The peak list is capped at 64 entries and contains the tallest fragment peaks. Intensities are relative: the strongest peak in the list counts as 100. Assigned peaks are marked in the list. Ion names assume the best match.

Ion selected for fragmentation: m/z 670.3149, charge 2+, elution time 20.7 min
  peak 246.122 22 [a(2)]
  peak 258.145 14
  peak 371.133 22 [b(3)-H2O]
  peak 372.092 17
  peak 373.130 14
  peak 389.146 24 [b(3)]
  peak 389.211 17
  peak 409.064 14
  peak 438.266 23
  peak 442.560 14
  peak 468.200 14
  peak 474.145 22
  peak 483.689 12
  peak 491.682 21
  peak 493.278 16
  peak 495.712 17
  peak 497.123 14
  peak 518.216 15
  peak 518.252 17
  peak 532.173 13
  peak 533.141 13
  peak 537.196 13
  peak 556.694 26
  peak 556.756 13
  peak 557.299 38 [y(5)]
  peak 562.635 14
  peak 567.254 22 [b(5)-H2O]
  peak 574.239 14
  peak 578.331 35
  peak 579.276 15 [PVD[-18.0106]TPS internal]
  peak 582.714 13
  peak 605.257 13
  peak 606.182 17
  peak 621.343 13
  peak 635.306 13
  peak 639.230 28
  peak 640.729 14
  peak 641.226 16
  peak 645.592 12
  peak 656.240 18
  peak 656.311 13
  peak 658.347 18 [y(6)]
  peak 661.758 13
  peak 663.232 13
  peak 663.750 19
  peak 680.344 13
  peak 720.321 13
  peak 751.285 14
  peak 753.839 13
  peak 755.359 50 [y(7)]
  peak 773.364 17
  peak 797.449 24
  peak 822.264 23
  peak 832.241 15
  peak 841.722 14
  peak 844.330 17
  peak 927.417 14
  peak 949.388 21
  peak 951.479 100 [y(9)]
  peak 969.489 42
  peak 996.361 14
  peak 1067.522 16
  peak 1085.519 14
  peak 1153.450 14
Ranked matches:
1. C[+57.0215]LDPVD[-18.0106]TPSPTR [0.30]
2. C[+57.0215]LD[-18.0106]PVDTPSPTR [0.05]
3. anything else [0.65]
Neutral mass: 1338.615 Da

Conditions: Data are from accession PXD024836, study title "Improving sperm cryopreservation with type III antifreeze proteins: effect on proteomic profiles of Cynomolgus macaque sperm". Recorded for this sample: organism: Macaca fascicularis; material: sperm. Digested with trypsin. Instrument for these spectra: timsTOF Pro.